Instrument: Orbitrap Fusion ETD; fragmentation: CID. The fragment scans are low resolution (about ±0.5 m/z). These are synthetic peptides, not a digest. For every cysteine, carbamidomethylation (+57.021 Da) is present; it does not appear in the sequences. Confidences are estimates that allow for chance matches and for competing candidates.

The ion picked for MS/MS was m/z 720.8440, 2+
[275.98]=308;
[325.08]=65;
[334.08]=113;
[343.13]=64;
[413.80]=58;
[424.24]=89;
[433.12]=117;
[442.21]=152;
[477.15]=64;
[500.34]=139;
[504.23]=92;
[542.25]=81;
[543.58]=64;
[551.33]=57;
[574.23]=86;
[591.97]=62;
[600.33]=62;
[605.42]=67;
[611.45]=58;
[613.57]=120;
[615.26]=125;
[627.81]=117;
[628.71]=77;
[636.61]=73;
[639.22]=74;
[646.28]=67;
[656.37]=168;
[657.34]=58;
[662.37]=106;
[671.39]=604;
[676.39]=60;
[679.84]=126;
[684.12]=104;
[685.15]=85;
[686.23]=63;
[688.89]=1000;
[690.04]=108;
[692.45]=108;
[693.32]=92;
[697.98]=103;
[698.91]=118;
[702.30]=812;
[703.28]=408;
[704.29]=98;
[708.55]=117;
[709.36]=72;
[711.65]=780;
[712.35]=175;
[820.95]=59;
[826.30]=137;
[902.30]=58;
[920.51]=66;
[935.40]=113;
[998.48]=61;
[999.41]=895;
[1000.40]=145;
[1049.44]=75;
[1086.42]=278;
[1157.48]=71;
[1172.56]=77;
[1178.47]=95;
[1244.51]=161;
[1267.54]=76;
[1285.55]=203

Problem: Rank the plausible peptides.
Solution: VPSASPTADM(ox)AGALH
Certainty: 99%

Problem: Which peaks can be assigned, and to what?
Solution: 424.24 is b5-H2O+, 442.21 is b5+, 500.34 is y10++, 615.26 is y6+, 662.37 is y14-H2O++, 671.39 is y14++, 711.65 is precursor-H2O++, 826.30 is b9+, 902.30 is y9+, 999.41 is y10+, 1000.40 is y10+ isotope, 1086.42 is y11+, 1157.48 is y12+, 1172.56 is b13+, 1244.51 is y13+, 1267.54 is b14-H2O+, 1285.55 is b14+

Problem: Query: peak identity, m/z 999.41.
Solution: m/z 999.41 is due to y10+, that is, the last 10 residues (PTADMAGALH), charge 1+.

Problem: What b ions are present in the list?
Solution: b5, b9, b13 and b14.

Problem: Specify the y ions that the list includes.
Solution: y6, y9, y10, y11, y12, y13 and y14.